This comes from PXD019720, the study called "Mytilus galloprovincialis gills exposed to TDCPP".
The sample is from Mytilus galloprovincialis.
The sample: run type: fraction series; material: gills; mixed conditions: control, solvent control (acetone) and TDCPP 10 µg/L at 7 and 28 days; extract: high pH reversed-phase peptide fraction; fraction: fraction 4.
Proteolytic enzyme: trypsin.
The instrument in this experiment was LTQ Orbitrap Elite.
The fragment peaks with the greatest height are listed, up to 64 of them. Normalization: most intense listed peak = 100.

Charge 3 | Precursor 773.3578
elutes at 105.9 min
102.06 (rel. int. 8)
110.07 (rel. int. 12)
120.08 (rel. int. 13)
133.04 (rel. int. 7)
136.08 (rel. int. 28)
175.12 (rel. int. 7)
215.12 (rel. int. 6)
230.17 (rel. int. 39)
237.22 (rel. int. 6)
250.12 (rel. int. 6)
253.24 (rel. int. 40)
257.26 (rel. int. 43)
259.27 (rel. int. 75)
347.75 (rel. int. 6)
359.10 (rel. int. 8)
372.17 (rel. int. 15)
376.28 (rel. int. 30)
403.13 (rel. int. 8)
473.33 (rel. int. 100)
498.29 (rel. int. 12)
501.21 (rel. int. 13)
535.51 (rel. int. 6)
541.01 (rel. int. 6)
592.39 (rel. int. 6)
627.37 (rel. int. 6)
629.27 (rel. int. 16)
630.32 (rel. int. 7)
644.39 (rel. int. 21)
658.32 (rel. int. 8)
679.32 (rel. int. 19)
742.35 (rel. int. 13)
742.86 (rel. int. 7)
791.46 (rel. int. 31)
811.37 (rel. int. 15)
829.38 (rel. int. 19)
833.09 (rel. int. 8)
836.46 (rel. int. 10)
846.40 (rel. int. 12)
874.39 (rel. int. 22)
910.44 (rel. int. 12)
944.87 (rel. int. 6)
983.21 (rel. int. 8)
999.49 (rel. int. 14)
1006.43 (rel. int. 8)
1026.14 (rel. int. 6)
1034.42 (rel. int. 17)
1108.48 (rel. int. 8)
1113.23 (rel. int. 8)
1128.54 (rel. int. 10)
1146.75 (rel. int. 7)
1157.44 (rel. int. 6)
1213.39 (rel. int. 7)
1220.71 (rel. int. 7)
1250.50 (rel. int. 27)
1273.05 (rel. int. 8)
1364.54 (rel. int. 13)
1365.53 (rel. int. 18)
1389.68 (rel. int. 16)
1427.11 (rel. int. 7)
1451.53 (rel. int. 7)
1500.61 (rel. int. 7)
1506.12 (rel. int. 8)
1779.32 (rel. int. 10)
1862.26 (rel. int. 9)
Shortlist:
* [TMT6plex]-GPNC[Carbamidomethyl]DTC[Carbamidomethyl]TDNYFGNPK[TMT6plex] (prob. 99%)
PTMs: a TMT 6/10/11-plex tag on the N-terminus, carbamidomethylation on C4, carbamidomethylation on C7 and a TMT 6/10/11-plex tag on K16; Calculated monoisotopic mass: 2317.0509 Da; Precursor error: +0.3 ppm; Intensity explained: 41%; Cleavages seen: 10 of 15; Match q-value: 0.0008; From protein: Laminin, beta 1 (MGAL_10B068290, A0A8B6D042); Residues: 940-955; Precursor neutral mass: 2317.052 Da
Peaks accounted for: 376.28 is y1, 473.33 is y2, 644.39 is y4, 791.46 is y5, 498.29 is b3, 658.32 is b4, 874.39 is b6, 1034.42 is b7, 1250.50 is b9, 1364.54 is b10, 627.37 is y4-NH3, 630.32 is a4, 846.40 is a6, 1006.43 is a7, 120.08 is immonium F, 133.04 is immonium C(cam), 136.08 is immonium Y, 230.17 is cleaved tag